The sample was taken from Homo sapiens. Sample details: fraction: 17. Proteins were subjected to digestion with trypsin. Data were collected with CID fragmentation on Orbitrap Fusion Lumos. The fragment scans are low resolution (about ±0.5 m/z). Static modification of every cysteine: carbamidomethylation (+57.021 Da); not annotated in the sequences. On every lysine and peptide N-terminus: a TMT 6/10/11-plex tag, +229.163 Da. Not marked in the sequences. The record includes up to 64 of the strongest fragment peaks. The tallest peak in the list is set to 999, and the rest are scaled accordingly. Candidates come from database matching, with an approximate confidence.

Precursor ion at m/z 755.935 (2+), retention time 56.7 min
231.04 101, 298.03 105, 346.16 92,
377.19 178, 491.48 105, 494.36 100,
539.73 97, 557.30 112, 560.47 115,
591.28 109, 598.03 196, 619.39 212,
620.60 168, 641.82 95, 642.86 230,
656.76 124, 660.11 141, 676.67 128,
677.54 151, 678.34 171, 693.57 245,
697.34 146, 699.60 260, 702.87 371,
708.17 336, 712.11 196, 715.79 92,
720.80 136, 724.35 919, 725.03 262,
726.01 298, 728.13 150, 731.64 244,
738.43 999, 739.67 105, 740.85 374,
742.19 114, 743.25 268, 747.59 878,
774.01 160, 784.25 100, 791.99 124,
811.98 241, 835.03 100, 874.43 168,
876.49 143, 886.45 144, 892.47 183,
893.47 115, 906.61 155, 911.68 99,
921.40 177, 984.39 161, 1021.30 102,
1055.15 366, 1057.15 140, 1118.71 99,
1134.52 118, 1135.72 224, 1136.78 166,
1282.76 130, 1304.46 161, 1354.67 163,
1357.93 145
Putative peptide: FNQTLSTNK
Estimated probability: 0.99
Runners-up: none found
Mods: only the fixed ones | Chemical formula: C61[13C]8H113N15[15N]2O20 | Calculated monoisotopic mass: 1509.8557 Da | Organism: Homo sapiens
Peak annotations:
b(3)+ 619.39
y(6)+ 892.47
b(1)+ 377.19
y(4)+ 678.34
y(6)-H2O+ 874.43
y(8)+ 1134.52
y(6)+ M+1 893.47
y(3)+ or a(3)+ 591.28